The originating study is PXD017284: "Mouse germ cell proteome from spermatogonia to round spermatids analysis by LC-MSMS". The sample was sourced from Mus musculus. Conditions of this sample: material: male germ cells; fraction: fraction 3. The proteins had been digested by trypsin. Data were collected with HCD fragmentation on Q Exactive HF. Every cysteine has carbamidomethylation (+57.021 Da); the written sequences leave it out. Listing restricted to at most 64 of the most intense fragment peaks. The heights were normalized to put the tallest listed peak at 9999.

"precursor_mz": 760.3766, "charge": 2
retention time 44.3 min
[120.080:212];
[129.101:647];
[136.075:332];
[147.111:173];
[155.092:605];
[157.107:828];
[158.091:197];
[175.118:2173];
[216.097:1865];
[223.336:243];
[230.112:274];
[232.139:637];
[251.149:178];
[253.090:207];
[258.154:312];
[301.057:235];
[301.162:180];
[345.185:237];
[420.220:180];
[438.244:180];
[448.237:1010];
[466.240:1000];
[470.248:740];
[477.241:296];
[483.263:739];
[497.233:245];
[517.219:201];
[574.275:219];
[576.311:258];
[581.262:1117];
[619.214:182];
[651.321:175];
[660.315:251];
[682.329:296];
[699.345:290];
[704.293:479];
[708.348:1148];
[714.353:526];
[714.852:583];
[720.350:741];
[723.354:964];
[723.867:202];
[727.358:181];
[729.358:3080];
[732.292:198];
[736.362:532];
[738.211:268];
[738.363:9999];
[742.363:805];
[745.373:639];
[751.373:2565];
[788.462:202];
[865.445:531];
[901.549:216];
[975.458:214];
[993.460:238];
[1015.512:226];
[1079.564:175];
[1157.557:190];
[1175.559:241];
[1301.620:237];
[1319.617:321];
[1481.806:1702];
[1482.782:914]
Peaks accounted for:
mz,ion
175.118,y1
420.220,y4
477.241,y5
576.311,y6
788.462,y8
901.549,y9
216.097,b2
466.240,b4
619.214,b5
732.292,b6
1157.557,b11
157.107,y1-18
158.091,y1-17
258.154,y2-18
345.185,y3-18
708.348,y13-17^2
438.244,a4
751.373,prec-18^2
Possible peptides:
- SQIHDIVLVGGSTR with a calcium ion in place of two protons (+37.947 Da); the site is not settled (prob. 90%)
Species: Mus musculus; Observed mass: 1518.739 Da